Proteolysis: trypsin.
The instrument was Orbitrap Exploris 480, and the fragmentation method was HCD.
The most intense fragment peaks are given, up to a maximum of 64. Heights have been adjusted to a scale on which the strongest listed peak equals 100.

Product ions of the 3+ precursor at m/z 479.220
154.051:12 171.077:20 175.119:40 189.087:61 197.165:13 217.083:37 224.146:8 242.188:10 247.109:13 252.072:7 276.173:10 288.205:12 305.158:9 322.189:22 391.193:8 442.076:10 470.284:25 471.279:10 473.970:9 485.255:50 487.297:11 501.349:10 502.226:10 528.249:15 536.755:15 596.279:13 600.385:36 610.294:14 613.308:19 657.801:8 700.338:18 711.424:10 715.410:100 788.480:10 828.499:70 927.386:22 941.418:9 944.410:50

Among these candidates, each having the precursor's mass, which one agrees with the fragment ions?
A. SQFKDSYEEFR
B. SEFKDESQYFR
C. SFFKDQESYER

SEFKDESQYFR, option B. The number of matched b and y ions is 2 for A, 9 for B and 1 for C.

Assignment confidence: near certain, 99%
Peaks accounted for:
175.119	y1
322.189	y2
485.255	y3
613.308	y4
700.338	y5
944.410	y7
536.755	y8(2+)
610.294	y9(2+)
217.083	b2
305.158	y2-NH3
596.279	y4-NH3
927.386	y7-NH3
528.249	y8-NH3(2+)
189.087	a2